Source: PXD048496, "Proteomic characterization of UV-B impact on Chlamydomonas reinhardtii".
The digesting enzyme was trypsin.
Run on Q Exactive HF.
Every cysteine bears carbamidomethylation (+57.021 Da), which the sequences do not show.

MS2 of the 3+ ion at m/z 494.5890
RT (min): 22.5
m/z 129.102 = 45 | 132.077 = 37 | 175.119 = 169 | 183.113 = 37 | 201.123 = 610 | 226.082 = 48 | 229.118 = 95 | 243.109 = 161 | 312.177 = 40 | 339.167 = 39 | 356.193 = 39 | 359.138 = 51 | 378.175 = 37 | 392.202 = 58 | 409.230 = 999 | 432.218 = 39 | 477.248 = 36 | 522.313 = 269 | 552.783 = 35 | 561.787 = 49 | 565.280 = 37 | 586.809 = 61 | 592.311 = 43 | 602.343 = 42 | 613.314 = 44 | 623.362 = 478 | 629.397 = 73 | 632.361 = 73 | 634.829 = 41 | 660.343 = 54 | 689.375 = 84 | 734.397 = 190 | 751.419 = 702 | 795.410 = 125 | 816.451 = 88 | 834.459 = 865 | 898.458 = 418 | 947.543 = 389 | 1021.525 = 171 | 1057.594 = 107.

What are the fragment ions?
175.12: y1+ | 312.18: y2+ | 409.23: y3+ | 522.31: y4+ | 623.36: y5+ | 751.42: y6+ | 898.46: y7+ | 229.12: b2+ | 392.20: y3-NH3+ | 734.40: y6-NH3+ | 834.46: y7-CH4SO+ | 947.54: y8-CH4SO+ | 561.79: y9-NH3++ | 201.12: a2+ | 243.11: internal NQ | 356.19: internal INQ

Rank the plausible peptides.
#1 DINQIM[+15.9949]QTLPHR - secure, 99%